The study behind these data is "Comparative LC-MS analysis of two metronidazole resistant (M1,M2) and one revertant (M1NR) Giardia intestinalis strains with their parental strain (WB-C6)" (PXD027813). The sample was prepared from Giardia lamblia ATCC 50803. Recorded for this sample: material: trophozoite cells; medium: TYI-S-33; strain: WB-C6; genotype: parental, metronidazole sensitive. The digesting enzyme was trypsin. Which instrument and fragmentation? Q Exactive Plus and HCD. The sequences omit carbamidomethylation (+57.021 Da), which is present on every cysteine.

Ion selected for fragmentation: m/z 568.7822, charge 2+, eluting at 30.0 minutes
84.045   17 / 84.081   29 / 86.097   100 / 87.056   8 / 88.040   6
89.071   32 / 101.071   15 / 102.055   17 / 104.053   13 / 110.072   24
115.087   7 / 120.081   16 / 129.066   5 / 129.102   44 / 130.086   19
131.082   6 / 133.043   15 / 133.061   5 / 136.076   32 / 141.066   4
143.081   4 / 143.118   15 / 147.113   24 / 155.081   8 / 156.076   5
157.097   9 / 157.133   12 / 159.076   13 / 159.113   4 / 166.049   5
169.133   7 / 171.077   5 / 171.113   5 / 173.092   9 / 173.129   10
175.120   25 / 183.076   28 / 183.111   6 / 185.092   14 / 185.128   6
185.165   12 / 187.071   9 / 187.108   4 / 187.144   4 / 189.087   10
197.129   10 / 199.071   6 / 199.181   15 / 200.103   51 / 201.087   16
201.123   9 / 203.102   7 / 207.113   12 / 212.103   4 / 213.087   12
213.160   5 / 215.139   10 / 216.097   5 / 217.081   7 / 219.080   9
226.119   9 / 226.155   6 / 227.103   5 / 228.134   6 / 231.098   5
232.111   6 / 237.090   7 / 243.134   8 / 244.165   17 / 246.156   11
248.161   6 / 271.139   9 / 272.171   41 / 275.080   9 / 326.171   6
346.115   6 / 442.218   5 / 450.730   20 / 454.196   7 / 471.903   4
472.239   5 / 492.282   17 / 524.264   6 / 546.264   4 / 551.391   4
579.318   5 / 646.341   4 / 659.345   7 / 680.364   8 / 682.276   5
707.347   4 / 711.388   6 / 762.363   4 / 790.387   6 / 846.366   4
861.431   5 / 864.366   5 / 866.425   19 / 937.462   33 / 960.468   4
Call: AQAGETSPFTK, probability 0.99
PTMs: none; Monoisotopic mass: 1135.5510 Da; Precursor error: -1.0 ppm; Share of listed intensity explained: 30%; Bond coverage: 7 of 10; Species: Giardia intestinalis; Measured neutral mass: 1135.550 Da; Termini: one end was not made by the enzyme
Peak labels: 200.103 b2; 129.102 y1-H2O; 937.462 y9; 84.081 imm(K-NH3); 183.076 b2-NH3; 147.113 y1; 866.425 y8; 130.086 y1-NH3; 84.045 imm(E-H2O); 492.282 y4; 102.055 imm(E); 120.081 imm(F); 101.071 imm(Q); 271.139 b3; 680.364 y6; 248.161 y2; 524.264 y10-H2O++; 579.318 y5